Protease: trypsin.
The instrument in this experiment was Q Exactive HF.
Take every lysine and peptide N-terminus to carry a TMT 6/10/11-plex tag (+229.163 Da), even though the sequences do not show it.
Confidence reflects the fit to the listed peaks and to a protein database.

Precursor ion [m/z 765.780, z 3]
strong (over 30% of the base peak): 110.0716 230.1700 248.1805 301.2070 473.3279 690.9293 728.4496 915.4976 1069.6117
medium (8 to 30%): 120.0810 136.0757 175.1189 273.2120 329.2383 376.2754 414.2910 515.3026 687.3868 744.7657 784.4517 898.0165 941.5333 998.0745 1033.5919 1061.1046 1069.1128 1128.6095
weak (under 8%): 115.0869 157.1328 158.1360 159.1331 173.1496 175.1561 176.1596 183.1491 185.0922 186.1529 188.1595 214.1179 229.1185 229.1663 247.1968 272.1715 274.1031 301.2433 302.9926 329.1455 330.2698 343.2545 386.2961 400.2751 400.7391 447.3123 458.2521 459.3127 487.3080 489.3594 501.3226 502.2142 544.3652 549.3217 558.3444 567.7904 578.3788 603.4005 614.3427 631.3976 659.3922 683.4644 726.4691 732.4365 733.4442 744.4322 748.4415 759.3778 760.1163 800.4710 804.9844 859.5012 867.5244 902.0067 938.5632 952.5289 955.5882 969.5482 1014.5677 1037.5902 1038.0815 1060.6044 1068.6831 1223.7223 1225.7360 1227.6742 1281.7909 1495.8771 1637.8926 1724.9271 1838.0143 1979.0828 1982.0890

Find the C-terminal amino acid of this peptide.
Lysine, K.

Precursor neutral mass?
Subtract 1.00728 from the m/z and multiply the result by 3: 2294.318 Da.

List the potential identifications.
AISGEIDVNVIARPSAPK (firm)

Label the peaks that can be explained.
376.2754 y_1+; 473.3279 y_2+; 544.3652 y_3+; 631.3976 y_4+; 728.4496 y_5+; 955.5882 y_7+; 1281.7909 y_10+; 690.9293 y_11++; 1495.8771 y_12+; 748.4415 y_12++; 804.9844 y_13++; 898.0165 y_15++; 941.5333 y_16++; 998.0745 y_17++; 301.2070 b_1+; 414.2910 b_2+; 501.3226 b_3+; 558.3444 b_4+; 687.3868 b_5+; 800.4710 b_6+; 915.4976 b_7+; 1014.5677 b_8+; 1128.6095 b_9+; 1227.6742 b_10+; 784.4517 b_13++; 867.5244 y_6-NH3+; 938.5632 y_7-NH3+; 273.2120 a_1+; 386.2961 a_2+; 659.3922 a_5+; 760.1163 prec-NH3+++; 185.0922 internal PS; 214.1179 internal VN; 229.1185 internal ID; 274.1031 internal SGE; 329.1455 internal DVN; 230.1700 whole tag

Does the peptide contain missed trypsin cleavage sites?
It has none.